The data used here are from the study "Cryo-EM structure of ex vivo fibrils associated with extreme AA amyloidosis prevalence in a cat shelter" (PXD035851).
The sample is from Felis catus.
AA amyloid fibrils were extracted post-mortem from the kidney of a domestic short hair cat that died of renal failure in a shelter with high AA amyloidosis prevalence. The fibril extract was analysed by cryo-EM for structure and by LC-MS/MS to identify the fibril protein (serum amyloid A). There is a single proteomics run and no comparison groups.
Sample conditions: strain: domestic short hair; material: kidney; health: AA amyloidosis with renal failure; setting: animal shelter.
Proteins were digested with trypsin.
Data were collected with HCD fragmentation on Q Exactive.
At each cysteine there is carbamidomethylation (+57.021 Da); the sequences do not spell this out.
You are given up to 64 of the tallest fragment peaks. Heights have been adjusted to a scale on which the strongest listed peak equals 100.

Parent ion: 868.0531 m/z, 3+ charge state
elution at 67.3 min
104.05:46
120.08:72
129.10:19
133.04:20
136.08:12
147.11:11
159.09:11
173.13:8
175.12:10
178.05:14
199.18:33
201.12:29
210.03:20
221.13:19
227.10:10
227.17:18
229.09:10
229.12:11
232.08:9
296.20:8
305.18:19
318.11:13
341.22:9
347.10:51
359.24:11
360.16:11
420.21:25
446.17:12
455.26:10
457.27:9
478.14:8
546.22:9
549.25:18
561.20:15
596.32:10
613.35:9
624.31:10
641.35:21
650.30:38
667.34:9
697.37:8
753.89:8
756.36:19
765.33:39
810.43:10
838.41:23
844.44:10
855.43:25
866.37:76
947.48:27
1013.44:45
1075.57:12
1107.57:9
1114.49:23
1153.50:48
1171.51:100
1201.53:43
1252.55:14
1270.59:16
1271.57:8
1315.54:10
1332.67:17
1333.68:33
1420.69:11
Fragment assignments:
mz,ion
147.11,y1 +K
305.18,y3 +SA
420.21,y4 +D
549.25,y5 +E
650.30,y6 +T
765.33,y7 +D
866.37,y8 +T
1013.44,y9 +F
1114.49,y10 +T
1171.51,y11 +G
1270.59,y12 +V
227.17,b2 +LL
341.22,b3 +N
455.26,b4 +N
641.35,b5 +W
756.36,b6 +D
855.43,b7 +V
1201.53,b10 +CAD
129.10,y1-H2O
201.12,y2-NH3
1153.50,y11-H2O
1252.55,y12-H2O
624.31,b5-NH3
838.41,b7-NH3
1315.54,b11-NH3
199.18,a2
613.35,a5
229.09,internal NN
232.08,internal CA
318.11,internal ADM
347.10,internal CAD
478.14,internal CADM
104.05,imm M
120.08,imm F
133.04,imm C(cam)
159.09,imm W
Proposed peptides:
1) LLNNWDVCADMVGTFTDTEDSAK 99%
Modifications: only the fixed ones; Molecular formula: C110H168N28O41S2; Theoretical neutral mass: 2601.1363 Da; Bond coverage: 18 of 22; Source protein: Retinol binding protein 4 (RBP4, M5AXY1); Location: 81-103; Organism: Felis catus; Order not fixed by the main ion series: C8-D10, S21-A22